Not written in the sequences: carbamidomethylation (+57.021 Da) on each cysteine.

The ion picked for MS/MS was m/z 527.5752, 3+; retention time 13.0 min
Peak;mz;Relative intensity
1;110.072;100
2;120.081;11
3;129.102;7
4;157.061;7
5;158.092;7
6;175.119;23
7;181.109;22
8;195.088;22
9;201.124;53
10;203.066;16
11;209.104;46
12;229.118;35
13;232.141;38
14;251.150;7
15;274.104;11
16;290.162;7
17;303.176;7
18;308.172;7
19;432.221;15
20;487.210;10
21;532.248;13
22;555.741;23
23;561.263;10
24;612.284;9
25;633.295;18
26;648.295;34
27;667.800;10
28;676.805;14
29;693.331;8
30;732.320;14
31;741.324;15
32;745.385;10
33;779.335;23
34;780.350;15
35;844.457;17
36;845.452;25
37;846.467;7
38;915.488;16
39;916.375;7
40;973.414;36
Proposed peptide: VEELHGHMSEAEGR (0.99)
Intensity explained: 64%
Bond coverage: 11 of 13
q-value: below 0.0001
Organism: Myxococcus xanthus
Labelled peaks: immonium H at 110.072, y1-NH3 at 158.092, y1 at 175.119, internal-HG at 195.088, a2 at 201.124, b2 at 229.118, y2 at 232.141, internal-LH at 251.150, y4 at 432.221, y9 2+ at 487.210, y10 2+ at 555.741, y5 at 561.263, y11 2+ at 612.284, y6 at 648.295, y12-H2O 2+ at 667.800, y12 2+ at 676.805, y13-H2O 2+ at 732.320, y13 2+ at 741.324, y7 at 779.335, y9 at 973.414
Probably mixed in: HAVELEQAR, 2+, precursor 526.78. Ions: b2 at 209.104, b3 at 308.172, y6 at 745.385, y7 at 844.457, y8 at 915.488

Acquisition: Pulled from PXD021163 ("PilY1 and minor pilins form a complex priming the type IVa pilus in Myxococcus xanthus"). The biological source of the sample is Myxococcus xanthus DK 1622. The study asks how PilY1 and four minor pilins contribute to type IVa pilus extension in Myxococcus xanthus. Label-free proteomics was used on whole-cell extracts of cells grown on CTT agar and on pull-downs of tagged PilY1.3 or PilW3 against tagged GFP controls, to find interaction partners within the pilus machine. Conditions of this sample: strain: DK1622 derivative. Proteins were proteolysed with trypsin. The measurements were made on Q Exactive.